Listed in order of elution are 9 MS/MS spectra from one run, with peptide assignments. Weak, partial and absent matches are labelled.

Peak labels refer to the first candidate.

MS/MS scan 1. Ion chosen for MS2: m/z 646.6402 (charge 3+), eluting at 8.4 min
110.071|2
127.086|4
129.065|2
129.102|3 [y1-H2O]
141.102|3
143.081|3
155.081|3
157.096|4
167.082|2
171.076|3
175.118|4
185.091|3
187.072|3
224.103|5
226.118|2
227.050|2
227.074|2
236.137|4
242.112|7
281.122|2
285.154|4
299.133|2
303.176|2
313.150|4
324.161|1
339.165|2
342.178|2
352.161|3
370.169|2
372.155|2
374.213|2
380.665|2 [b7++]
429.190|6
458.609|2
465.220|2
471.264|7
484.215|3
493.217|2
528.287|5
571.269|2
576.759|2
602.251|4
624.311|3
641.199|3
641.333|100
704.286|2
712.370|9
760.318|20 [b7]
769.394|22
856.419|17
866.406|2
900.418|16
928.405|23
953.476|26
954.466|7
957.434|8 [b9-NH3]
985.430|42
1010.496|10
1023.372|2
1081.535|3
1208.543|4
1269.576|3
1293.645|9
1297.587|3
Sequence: KGETDDNITREDTSTQK - 60% / something else - 40%

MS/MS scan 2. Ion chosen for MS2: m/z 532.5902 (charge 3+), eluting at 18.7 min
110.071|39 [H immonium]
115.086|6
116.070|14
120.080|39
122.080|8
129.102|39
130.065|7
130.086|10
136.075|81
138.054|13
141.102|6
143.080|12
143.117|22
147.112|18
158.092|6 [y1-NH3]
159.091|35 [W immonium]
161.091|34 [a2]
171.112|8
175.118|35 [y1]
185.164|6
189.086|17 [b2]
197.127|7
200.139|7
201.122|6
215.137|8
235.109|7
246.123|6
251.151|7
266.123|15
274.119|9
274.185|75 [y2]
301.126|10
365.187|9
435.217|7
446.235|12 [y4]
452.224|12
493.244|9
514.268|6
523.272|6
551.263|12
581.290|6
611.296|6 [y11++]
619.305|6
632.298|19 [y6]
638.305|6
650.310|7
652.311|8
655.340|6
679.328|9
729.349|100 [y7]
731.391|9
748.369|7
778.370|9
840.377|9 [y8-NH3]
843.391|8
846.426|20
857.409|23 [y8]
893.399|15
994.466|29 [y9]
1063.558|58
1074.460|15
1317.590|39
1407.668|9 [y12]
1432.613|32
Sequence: TSWNIHQPGEGDVR - 99%

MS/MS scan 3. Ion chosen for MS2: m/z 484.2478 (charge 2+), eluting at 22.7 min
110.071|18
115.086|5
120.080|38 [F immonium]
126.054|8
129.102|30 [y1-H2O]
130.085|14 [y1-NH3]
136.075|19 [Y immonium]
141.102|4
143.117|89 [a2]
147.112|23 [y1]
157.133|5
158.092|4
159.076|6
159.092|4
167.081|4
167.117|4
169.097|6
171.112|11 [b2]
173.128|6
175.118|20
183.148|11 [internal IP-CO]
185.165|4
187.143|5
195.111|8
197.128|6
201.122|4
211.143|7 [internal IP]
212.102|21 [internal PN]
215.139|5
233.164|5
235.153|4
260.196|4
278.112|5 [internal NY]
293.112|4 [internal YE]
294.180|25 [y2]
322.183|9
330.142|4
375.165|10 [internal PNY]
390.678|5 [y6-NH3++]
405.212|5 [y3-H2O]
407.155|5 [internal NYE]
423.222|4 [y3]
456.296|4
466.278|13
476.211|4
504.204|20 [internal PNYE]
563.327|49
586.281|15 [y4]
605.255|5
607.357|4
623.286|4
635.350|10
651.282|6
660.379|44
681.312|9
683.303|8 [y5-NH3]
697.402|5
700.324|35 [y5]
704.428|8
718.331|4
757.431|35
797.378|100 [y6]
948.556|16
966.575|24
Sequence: GIPNYEFK - 99%

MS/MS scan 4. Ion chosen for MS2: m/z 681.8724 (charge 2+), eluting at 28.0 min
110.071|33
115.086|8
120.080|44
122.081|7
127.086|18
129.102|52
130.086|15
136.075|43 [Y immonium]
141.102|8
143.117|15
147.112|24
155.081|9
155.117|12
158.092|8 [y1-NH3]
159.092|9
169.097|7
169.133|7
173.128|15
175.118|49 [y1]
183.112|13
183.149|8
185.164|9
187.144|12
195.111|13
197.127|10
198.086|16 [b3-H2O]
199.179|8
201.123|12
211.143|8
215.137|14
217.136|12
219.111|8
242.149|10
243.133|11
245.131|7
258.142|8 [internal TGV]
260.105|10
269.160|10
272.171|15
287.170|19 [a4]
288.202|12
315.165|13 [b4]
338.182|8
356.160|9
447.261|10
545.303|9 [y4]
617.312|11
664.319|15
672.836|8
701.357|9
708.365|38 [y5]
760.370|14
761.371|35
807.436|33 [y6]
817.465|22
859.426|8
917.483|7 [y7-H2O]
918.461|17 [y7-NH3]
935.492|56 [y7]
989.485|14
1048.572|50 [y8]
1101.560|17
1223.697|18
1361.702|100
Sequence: GTGVIQVYEIQR - 98%

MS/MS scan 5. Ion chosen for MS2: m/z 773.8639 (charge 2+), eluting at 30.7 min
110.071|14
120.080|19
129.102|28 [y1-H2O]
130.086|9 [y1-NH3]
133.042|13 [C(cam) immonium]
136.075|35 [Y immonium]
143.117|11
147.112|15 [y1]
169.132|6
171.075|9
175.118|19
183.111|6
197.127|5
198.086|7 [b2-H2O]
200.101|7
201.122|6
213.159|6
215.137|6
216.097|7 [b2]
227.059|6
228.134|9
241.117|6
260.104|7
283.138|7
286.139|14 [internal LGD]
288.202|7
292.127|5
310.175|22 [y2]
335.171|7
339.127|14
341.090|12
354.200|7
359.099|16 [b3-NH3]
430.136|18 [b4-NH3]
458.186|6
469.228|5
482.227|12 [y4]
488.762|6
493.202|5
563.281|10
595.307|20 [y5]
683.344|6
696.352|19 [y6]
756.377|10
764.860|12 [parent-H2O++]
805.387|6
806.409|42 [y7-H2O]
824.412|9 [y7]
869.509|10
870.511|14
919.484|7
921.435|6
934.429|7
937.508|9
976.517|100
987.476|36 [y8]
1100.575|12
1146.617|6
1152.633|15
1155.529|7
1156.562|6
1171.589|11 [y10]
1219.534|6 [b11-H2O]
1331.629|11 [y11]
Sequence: QSC(+57.02)ALYQTLGDYK - 99%

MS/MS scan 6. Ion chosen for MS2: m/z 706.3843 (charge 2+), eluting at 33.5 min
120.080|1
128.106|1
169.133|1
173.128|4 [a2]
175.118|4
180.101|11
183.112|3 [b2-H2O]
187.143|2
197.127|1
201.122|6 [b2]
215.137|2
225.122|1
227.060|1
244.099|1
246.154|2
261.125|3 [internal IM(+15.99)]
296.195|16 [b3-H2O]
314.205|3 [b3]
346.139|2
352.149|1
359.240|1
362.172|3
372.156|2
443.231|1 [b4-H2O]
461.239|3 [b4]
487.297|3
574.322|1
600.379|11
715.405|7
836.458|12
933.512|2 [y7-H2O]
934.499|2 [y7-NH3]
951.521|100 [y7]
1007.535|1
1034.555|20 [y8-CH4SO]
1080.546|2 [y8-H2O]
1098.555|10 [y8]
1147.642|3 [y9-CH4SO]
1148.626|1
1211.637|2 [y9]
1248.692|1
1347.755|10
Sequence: ISIM(+15.99)KERDLYK - 90%

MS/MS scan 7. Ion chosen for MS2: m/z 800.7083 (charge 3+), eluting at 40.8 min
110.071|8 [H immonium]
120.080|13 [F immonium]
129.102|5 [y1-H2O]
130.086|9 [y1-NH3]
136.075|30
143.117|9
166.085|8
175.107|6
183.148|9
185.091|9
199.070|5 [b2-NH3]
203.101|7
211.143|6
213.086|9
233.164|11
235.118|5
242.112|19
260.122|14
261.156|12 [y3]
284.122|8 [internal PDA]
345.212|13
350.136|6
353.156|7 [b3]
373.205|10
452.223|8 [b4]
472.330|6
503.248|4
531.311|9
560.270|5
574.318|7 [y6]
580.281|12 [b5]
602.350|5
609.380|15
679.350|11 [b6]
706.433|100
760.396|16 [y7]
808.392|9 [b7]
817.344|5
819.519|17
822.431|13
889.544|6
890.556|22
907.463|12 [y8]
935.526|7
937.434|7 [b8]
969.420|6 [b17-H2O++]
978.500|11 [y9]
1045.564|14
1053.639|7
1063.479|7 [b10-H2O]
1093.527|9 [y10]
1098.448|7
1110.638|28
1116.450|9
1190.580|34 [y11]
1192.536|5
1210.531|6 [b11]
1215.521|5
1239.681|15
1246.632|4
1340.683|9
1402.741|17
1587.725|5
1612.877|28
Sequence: SQHVQVEEGSEPDAFWEALGGK - 99%
Looks chimeric with: TTGIVM(+15.99)DSGDGVTHTVPIYEGYALPHAILR/4 at m/z 800.66, with b2 203.101, b3 260.122, b4 373.205, y5 609.380, y6 706.433, y7 819.519, y8 890.556, y10 1110.638, y11 1239.681, y12 1402.741, b16 1587.725, y14 1612.877

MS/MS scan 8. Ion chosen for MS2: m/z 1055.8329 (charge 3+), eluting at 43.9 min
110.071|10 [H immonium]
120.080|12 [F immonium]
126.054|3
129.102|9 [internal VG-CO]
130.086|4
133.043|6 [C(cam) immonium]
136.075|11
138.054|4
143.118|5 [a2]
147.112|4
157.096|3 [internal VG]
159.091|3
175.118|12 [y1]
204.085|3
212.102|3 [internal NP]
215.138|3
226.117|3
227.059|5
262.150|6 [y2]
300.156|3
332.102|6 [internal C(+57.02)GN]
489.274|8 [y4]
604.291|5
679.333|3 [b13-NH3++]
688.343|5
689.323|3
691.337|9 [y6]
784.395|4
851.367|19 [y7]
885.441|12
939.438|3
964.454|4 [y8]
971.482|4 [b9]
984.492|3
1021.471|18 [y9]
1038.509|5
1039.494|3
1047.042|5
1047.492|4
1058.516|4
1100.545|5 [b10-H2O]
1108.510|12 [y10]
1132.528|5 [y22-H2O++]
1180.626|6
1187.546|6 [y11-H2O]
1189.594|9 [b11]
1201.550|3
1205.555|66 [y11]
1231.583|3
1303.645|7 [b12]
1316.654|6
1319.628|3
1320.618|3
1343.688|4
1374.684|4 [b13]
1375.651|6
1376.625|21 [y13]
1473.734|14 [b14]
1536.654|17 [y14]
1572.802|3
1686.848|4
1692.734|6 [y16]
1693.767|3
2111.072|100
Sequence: GLNTFLHTSFANAVGVC(+57.02)GNPSGLC(+57.02)SDNISR - 99%

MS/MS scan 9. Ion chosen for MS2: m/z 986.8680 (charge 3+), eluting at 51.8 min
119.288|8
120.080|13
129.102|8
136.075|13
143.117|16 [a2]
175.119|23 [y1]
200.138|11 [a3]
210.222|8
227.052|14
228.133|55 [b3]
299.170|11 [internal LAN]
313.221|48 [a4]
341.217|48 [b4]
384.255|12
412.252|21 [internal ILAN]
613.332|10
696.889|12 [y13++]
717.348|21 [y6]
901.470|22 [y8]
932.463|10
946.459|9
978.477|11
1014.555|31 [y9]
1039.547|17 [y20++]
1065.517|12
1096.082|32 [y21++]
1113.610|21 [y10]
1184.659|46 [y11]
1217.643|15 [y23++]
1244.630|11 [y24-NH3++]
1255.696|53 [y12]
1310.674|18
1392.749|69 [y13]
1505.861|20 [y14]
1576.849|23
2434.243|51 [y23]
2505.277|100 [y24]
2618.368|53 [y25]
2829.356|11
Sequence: IGGILANELSVDEAALHAAVIAINEAIDR - 99%

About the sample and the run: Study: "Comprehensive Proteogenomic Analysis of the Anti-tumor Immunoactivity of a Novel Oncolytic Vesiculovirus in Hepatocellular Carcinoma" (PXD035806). The sample analysed here came from Mus musculus. Sample conditions: extract: FFPE tissue, SDS lysis, FASP trypsin digestion. The peptides come from proteins digested with trypsin. Acquisition instrument: Orbitrap Exploris 480.